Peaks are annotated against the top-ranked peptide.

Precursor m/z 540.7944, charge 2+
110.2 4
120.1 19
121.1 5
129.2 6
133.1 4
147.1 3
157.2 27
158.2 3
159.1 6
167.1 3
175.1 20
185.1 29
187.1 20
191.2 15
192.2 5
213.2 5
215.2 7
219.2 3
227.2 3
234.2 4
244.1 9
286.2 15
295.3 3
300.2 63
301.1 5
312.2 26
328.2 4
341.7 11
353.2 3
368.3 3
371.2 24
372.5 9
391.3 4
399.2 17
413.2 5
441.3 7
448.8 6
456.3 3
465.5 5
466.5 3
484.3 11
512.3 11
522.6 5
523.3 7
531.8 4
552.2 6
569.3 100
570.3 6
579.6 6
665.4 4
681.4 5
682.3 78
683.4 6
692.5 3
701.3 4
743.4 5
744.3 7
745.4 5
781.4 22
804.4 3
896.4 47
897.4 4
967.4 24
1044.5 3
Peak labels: 175.1: y1+; 312.2: y2+; 441.3: y3+; 569.3: y5+; 682.3: y6+; 341.7: y6++; 781.4: y7+; 391.3: y7++; 896.4: y8+; 448.8: y8++; 967.4: y9+; 185.1: b2+; 300.2: b3+; 399.2: b4+; 552.2: y5-NH3+; 665.4: y6-NH3+; 167.1: b2-H2O+; 157.2: a2+; 371.2: a4+; 484.3: y9++ or a5+; 512.3: y4+ or b5+; 531.8: precursor-H2O++; 110.2: immonium H; 570.3: y5+ 13C; 683.4: y6+ 13C; 897.4: y8+ 13C
Interpretation: IADVLGAEHR, 99%
PTMs: none; Calculated monoisotopic mass: 1079.5724 Da; Share of listed intensity explained: 71%; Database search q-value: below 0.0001; Stretches of unproven order: G6-A7

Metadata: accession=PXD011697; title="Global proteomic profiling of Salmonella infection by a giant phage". Derived from Salmonella phage SPN3US. Recorded for this sample: material: cells; medium: M9CA medium with glucose. Proteins were proteolysed with trypsin. MS instrument: Orbitrap Fusion Lumos. The fragment scans are low resolution (about ±0.5 m/z).